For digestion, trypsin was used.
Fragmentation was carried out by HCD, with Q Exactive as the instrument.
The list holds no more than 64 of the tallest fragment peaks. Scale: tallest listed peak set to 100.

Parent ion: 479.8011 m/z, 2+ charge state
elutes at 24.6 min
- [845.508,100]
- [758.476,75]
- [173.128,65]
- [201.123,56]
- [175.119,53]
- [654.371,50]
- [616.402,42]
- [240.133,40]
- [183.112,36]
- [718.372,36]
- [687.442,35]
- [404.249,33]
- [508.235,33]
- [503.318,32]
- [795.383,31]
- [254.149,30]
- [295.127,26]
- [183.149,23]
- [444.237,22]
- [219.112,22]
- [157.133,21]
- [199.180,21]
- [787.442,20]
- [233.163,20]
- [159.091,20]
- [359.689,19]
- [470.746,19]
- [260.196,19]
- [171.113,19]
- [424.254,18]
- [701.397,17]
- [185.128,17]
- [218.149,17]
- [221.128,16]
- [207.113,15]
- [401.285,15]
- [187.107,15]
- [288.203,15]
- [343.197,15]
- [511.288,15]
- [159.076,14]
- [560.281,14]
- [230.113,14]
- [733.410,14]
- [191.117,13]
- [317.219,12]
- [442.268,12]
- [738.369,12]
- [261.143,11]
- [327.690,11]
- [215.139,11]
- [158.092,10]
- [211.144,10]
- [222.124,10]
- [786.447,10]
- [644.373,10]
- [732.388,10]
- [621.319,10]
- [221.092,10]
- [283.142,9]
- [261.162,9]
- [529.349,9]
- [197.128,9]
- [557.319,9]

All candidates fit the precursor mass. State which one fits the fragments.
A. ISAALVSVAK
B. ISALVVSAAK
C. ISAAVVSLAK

A, ISAALVSVAK. Matched b and y ion counts: 10 for A, 5 for B and 8 for C.

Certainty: 99%
Peak assignments:
y(9) 845.51
y(8) 758.48
a(2) 173.13
b(2) 201.12
y(6) 616.40
b(2)-H2O 183.11
y(7) 687.44
y(4) 404.25
y(5) 503.32
b(3)-H2O 254.15
y(2) 218.15
b(4) 343.20
int SAA 230.11
y(3) 317.22